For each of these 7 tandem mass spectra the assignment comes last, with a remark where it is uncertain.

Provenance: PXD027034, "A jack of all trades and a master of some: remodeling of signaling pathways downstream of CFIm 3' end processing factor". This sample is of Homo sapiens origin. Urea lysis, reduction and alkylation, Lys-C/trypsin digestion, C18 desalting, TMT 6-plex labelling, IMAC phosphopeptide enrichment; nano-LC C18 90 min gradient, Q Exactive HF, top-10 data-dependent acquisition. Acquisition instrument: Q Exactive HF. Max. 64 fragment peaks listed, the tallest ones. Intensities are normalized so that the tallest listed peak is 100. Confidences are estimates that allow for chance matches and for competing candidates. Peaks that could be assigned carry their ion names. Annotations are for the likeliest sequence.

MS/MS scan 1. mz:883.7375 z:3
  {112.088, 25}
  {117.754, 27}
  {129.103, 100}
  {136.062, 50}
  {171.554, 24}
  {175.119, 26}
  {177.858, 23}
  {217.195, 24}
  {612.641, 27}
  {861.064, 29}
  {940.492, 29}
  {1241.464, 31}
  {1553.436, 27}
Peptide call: unknown

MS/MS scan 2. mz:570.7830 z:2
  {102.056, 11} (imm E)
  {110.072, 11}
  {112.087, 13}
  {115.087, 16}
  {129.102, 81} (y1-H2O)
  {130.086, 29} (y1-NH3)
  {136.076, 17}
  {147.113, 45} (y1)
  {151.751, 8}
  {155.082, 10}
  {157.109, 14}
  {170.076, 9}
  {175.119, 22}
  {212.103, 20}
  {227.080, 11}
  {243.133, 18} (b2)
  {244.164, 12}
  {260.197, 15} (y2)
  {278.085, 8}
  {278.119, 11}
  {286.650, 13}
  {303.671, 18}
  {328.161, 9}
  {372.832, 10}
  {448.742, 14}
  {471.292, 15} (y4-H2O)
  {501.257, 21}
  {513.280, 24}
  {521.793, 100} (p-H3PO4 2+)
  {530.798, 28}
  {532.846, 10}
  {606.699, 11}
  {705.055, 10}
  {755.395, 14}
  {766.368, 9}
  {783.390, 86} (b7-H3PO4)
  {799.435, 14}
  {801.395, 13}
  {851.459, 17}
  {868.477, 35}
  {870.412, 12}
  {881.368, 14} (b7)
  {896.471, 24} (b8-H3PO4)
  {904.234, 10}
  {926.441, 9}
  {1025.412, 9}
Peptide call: LELES(+79.97)QTLK (moderate, 75%); LELESQT(+79.97)LK (very low, 15%)

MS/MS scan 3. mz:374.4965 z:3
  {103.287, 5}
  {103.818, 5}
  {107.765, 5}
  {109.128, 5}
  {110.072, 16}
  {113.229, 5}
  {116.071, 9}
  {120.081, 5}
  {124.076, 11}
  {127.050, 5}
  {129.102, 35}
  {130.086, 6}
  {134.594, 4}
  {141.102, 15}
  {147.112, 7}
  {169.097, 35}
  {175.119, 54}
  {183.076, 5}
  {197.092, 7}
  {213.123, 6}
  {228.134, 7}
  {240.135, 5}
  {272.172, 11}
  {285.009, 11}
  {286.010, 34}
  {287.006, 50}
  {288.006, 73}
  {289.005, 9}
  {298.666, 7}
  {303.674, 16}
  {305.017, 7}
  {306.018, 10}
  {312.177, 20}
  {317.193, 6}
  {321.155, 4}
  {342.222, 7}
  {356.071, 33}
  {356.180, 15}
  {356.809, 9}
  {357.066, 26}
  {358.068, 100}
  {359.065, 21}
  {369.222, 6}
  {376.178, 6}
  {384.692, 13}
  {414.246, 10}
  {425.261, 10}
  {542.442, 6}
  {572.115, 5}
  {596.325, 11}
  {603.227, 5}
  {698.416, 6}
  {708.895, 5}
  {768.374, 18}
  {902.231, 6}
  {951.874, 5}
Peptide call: no peptide assigned

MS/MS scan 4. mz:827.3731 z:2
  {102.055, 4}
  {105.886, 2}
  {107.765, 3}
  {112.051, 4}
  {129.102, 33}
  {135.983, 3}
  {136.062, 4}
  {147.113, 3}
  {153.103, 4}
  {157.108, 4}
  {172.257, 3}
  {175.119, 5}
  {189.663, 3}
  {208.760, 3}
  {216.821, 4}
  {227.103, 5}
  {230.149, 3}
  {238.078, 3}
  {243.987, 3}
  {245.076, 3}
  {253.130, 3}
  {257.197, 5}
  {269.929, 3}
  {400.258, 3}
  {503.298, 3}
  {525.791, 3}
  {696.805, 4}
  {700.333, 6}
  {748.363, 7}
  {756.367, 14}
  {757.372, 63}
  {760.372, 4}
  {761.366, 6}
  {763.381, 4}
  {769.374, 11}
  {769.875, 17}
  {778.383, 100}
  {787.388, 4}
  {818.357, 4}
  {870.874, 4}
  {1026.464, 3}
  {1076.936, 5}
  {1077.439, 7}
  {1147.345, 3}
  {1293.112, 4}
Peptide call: no peptide assigned

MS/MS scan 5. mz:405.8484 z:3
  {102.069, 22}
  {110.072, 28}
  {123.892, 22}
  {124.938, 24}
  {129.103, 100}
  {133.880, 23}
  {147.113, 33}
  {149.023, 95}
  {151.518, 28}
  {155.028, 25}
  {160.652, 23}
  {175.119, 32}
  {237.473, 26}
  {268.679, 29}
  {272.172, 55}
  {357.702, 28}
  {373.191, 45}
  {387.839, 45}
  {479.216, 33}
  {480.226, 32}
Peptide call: unidentified

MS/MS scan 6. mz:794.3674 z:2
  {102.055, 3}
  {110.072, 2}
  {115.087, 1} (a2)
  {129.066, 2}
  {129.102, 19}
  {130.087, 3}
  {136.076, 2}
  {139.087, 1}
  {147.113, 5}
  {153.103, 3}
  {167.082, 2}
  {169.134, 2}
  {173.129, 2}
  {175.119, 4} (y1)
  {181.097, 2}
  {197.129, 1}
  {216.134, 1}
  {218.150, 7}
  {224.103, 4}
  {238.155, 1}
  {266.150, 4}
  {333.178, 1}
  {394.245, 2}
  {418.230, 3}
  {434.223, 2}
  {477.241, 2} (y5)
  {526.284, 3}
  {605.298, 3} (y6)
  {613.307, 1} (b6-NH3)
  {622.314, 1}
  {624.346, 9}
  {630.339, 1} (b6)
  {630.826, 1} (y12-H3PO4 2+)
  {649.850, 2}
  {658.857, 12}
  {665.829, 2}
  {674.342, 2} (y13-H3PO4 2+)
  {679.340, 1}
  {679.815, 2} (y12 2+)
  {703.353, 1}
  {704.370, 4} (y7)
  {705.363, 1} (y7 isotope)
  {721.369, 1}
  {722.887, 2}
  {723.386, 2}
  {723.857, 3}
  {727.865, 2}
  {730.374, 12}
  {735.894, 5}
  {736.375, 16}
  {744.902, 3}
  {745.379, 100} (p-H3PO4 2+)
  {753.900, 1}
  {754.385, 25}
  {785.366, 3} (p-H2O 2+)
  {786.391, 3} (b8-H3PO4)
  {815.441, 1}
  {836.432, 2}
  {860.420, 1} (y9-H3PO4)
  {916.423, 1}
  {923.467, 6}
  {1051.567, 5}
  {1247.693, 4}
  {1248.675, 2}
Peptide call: AASPFRSS(+79.97)VQGASSR (low, 60%); AASPFRS(+79.97)SVQGASSR (low, 40%)
Taxon: Homo sapiens

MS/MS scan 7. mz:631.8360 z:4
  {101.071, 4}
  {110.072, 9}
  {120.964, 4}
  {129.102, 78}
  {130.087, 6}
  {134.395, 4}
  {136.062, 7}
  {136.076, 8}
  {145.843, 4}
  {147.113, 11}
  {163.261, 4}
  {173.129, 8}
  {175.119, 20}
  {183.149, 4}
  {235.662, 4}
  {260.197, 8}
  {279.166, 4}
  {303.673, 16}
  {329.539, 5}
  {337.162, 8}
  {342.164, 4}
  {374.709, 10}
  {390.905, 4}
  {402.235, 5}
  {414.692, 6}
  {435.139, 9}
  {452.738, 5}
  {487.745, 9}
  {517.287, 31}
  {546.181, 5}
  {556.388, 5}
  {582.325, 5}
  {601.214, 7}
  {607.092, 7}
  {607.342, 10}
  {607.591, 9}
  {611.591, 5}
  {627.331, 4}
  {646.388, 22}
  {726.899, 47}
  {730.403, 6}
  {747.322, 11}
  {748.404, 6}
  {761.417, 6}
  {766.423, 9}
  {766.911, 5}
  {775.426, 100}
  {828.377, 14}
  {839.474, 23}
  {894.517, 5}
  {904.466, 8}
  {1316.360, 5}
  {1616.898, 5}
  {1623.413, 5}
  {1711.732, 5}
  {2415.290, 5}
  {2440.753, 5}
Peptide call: no peptide assigned